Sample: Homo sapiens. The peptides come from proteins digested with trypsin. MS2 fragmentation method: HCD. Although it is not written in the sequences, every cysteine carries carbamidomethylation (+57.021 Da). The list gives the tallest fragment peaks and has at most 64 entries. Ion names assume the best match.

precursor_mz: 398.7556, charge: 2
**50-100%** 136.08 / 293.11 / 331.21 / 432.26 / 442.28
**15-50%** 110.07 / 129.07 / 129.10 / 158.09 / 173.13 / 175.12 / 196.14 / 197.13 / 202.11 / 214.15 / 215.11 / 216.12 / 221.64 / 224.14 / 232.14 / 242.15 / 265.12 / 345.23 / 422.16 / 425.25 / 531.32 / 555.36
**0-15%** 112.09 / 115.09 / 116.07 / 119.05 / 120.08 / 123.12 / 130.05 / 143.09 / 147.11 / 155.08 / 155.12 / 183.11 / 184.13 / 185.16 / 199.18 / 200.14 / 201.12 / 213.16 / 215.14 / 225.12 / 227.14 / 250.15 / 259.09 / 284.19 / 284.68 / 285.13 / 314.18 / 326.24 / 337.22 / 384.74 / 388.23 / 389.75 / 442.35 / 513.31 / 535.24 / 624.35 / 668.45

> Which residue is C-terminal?
Arginine, written R.

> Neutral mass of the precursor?
795.497 Da, obtained as 2 × (m/z − 1.00728).

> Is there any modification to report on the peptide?
No.

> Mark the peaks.
mz,ion
175.12,y1 +R
345.23,y3 +GI
442.28,y4 +P
221.64,y4²⁺
555.36,y5 +L
668.45,y6 +L
242.15,b2 +QL
158.09,y1-NH3
425.25,y4-NH3
224.14,b2-H2O
225.12,b2-NH3
337.22,b3-H2O
214.15,a2
389.75,precursor-H2O²⁺
112.09,imm R-NH3

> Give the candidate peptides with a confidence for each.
{"QLLPGIR": "firm"}

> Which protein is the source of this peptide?
Adenosylhomocysteinase (AHCY, P23526), residues 145 to 151.

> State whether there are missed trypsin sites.
None.

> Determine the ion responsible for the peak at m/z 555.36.
m/z 555.36 represents y5, namely the last 5 residues (LPGIR), charge 1+.